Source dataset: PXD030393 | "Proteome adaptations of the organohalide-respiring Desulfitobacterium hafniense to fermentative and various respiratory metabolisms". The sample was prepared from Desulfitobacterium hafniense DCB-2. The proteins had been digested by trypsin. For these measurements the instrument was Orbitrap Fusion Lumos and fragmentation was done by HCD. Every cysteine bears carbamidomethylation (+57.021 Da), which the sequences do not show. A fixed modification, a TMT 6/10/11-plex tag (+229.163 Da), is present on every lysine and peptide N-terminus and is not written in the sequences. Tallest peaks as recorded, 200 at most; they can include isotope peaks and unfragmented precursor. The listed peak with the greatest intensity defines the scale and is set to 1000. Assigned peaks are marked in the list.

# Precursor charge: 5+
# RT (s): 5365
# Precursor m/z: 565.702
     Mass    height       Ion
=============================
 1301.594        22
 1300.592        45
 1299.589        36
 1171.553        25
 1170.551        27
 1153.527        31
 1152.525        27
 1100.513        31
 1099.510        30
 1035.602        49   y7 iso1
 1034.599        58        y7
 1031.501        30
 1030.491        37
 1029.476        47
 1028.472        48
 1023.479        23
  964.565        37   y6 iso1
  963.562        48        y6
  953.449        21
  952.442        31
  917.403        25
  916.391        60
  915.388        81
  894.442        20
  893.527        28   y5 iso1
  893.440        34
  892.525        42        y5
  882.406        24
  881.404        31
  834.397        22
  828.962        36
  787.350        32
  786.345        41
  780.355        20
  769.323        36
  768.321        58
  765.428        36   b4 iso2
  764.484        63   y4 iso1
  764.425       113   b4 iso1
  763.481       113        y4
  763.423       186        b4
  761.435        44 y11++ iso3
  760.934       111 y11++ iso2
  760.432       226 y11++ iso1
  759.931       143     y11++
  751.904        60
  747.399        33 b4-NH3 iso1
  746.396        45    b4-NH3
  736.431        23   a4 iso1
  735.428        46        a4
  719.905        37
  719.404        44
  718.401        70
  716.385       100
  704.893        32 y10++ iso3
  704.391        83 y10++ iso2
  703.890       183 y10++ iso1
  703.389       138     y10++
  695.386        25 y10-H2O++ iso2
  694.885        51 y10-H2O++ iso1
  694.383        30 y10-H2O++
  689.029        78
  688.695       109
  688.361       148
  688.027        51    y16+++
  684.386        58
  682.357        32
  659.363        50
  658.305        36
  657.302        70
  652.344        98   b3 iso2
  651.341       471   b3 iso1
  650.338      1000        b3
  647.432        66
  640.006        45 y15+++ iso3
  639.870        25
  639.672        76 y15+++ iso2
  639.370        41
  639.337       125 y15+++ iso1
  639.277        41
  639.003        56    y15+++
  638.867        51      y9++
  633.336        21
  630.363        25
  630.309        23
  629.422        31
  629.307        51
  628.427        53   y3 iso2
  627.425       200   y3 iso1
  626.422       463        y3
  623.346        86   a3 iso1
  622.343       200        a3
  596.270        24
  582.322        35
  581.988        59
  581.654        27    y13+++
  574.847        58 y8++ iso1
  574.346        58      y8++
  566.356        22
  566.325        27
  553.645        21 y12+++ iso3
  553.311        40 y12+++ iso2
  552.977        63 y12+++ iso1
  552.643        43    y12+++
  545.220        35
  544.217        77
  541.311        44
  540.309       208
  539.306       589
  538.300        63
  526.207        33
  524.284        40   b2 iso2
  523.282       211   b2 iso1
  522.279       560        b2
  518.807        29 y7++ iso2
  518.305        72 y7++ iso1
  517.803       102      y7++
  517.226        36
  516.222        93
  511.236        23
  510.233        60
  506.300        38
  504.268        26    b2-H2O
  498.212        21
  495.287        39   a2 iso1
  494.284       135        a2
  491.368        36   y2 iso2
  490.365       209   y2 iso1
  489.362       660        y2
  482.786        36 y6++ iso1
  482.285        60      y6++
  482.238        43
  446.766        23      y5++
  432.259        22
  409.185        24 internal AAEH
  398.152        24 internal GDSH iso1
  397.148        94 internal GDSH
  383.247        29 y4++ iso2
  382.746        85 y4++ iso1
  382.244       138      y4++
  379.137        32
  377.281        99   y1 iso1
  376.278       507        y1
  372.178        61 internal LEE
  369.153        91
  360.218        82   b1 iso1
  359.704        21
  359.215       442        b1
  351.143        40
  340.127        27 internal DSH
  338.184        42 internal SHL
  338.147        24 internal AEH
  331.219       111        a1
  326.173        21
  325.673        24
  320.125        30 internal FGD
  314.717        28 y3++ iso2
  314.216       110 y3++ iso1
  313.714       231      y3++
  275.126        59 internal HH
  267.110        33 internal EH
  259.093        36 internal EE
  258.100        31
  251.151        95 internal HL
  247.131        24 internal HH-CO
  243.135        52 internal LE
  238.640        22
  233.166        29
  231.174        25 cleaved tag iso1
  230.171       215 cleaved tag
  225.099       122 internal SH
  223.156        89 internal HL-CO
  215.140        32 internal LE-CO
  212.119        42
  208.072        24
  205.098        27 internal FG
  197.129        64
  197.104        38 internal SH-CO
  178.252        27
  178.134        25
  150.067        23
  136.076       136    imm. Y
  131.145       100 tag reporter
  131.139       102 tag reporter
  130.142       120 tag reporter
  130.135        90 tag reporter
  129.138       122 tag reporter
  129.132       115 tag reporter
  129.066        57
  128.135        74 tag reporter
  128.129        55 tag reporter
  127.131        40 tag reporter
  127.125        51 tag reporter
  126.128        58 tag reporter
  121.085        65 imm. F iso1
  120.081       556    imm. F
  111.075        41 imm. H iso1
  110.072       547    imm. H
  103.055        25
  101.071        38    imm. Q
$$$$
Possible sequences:
1. EYQIFGDSHLEEIAAEHHLK	firm
Modified residues: only the fixed ones | Elemental formula: C122[13C]8H196N30[15N]2O38 | Calculated monoisotopic mass: 2823.4597 Da | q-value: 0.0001 | Protein: Iron-sulfur cluster carrier protein (Dhaf_1985, B8FRB0) | Precursor neutral mass: 2823.474 Da